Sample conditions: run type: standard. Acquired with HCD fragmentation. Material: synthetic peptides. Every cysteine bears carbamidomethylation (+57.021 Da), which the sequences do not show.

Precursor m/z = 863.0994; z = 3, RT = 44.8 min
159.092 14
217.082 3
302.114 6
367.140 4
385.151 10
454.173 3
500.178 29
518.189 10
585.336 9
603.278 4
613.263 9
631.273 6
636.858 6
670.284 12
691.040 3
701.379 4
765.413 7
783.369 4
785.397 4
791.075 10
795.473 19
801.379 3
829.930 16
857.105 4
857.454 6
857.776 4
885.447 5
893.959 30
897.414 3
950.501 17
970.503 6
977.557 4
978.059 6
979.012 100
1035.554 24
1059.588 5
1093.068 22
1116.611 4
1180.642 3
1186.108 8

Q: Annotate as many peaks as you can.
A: W immonium = 159.092; b_2 = 217.082; internal WD = 302.114; b_3-18 = 385.151; b_4-18 = 500.178; b_4 = 518.189; y_6 = 585.336; a_5 = 603.278; b_5-18 = 613.263; b_5 = 631.273; y_12^2 = 636.858; b_6-18 = 670.284; y_13^2 = 701.379; y_14^2 = 765.413; b_7-18 = 783.369; y_21^3 = 791.075; y_8 = 795.473; b_7 = 801.379; y_15^2 = 829.930; y_16-17^2 = 885.447; y_16^2 = 893.959; y_17^2 = 950.501; y_18-17^2 = 970.503; y_18^2 = 979.012; y_19^2 = 1035.554; y_10 = 1059.588; y_20^2 = 1093.068; y_21^2 = 1186.108

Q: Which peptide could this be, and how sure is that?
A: ESWDLGLQEQEGRYTPLPLGGNK (0.99)